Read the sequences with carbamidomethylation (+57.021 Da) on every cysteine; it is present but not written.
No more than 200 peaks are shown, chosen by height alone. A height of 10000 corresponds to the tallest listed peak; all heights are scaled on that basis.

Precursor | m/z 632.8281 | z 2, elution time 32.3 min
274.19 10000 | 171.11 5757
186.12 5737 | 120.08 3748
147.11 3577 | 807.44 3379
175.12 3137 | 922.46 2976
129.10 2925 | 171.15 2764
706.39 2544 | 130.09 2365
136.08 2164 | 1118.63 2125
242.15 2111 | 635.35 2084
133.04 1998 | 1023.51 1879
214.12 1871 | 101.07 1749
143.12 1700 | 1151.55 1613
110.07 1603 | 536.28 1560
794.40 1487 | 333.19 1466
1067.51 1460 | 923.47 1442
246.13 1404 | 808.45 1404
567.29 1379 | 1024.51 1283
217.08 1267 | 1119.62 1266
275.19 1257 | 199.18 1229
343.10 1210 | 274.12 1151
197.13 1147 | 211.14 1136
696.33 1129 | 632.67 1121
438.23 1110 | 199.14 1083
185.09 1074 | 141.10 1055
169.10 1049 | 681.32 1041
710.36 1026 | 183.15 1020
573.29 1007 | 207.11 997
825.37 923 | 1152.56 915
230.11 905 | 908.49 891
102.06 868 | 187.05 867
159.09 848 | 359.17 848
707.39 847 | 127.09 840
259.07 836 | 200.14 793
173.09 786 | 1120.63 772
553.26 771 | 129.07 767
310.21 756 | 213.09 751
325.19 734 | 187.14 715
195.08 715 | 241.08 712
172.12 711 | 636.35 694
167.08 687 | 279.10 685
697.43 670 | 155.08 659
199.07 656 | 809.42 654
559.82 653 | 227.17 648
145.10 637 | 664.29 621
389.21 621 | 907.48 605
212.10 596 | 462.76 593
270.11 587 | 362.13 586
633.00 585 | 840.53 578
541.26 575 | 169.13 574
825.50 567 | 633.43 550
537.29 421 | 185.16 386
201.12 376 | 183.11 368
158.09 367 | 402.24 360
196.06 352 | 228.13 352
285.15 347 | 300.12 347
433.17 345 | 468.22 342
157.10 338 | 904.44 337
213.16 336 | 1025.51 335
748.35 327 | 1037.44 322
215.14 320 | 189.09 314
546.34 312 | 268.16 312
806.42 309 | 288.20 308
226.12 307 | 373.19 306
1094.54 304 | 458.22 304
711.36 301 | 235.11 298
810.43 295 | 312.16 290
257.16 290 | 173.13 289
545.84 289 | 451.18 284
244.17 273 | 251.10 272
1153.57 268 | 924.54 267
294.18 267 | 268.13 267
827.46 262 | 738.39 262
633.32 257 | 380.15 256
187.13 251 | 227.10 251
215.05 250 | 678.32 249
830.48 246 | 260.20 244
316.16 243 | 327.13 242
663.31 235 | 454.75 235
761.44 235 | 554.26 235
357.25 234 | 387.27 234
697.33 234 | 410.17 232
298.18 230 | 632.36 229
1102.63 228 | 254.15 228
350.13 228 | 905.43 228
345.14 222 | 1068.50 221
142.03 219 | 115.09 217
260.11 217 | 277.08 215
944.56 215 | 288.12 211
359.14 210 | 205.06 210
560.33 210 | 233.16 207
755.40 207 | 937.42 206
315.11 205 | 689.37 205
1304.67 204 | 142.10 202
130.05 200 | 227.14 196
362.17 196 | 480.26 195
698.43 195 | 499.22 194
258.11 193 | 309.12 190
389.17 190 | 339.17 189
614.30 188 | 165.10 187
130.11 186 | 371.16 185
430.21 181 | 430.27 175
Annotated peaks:
- y1, 175.12
- y2, 274.19
- y3, 389.21
- y4, 536.28
- y5, 635.35
- y6, 706.39
- y7, 807.44
- y8, 922.46
- y9, 1023.51
- y10, 1094.54
- b2, 171.11
- b3, 242.15
- b5, 458.22
- y1-NH3, 158.09
- y2-NH3, 257.16
- y6-NH3, 689.37
- y8-NH3, 905.43
- b4-H2O, 325.19
- b6-H2O, 541.26
- a2, 143.12
- GAT-H2O internal, 212.10
- GAT internal, 230.11
- ATD-H2O internal, 270.11
- ATD internal, 288.12
- GATD internal, 345.14
- VFD internal, 362.17
- ATDT internal, 389.17
- imm(F), 120.08
- b2 iso1, 172.12
- y2 iso1, 275.19
- y5 iso1, 636.35
- y6 iso1, 707.39
- y8 iso1, 923.47
- y9 iso1, 1024.51
- y9 iso2, 1025.51
Interpretation: LGATDTAVFDVR
Conf.: 99%
Other candidates: -
Elemental formula: C55H89N15O19 | Calculated monoisotopic mass: 1263.6459 Da | Explained intensity: 33% | Source protein: Multivesicular body subunit 12A (MVB12A, Q96EY5) | Residues: 112-123 | Precursor neutral mass: 1263.642 Da | Residues whose order the peaks leave open: L1-G2

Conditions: Sample source (organism): Homo sapiens. The sample: run type: fraction series; strain: HCCLM3; material: cells; health: hepatocellular carcinoma; method: Q Exactive, data-dependent LC-MS/MS. Fragment ions were generated by HCD.